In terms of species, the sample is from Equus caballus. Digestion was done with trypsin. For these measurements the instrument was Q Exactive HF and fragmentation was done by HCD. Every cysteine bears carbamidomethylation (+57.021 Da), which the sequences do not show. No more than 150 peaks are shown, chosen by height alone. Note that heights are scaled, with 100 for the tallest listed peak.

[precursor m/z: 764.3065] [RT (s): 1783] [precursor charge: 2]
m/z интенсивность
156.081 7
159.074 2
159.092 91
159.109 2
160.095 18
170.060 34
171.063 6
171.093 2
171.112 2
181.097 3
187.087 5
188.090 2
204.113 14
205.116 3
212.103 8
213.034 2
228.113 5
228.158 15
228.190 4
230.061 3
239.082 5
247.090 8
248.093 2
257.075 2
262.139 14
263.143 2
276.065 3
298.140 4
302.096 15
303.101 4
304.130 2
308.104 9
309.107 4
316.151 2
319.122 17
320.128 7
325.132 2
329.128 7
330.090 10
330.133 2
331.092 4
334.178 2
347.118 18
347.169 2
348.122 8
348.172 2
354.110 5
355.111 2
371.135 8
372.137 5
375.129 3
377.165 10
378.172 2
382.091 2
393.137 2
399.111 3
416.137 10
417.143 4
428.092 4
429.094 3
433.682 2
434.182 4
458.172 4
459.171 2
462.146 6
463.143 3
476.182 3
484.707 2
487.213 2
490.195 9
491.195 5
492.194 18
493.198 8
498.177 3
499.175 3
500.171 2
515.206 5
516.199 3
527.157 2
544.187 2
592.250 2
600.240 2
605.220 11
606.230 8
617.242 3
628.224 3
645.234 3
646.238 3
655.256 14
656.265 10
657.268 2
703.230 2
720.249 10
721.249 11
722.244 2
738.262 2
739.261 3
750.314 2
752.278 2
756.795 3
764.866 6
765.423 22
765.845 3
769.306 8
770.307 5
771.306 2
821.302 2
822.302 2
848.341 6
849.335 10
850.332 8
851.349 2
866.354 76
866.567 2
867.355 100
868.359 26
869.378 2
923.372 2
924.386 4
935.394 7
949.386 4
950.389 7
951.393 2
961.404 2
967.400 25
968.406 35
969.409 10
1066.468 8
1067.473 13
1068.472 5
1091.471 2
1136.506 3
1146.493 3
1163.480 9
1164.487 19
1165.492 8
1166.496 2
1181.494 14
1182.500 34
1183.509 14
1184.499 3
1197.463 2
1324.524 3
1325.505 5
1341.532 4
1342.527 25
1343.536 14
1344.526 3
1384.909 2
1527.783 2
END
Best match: WCS[Formyl]VTPNYDDDK
Probability: 90%
Competing matches: none
Mods: formylation on S3
Formula: C65H90N16O25S
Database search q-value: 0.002
From protein: Fibronectin type-II domain-containing protein (A0A3Q2IDD1)
Position in protein: 70-81
Order not fixed by the main ion series: D11-K12
Peak annotations:
W immonium: 159.092
W immonium 13C: 160.095
internal-PN: 212.103
y2: 262.139
y2 13C: 263.143
internal-CS[Formyl]: 276.065
internal-S[Formyl]VT-H2O: 298.140
internal-S[Formyl]VT: 316.151
a2: 319.122
a2 13C: 320.128
b2: 347.118
b2 13C: 348.122
y3: 377.165
y7²⁺: 433.682
b3: 462.146
internal-CS[Formyl]VT: 476.182
internal-PNYD: 490.195
internal-PNYD 13C: 491.195
y4: 492.194
y4 13C: 493.198
internal-PNYDD: 605.220
y5: 655.256
y5 13C: 656.265
y5 13C2: 657.268
internal-PNYDDD: 720.249
y6-NH3: 752.278
y6: 769.306
y6 13C: 770.307
y6 13C2: 771.306
y7-H2O: 848.341
y7-NH3: 849.335
y7-NH3 13C: 850.332
y7: 866.354
y8-H2O: 949.386
y8-NH3: 950.389
y8-NH3 13C: 951.393
y8: 967.400
y9: 1066.468
y10-H2O: 1163.480
y10-NH3: 1164.487
y10-NH3 13C: 1165.492
y10-NH3 13C2: 1166.496
y10: 1181.494
y11: 1341.532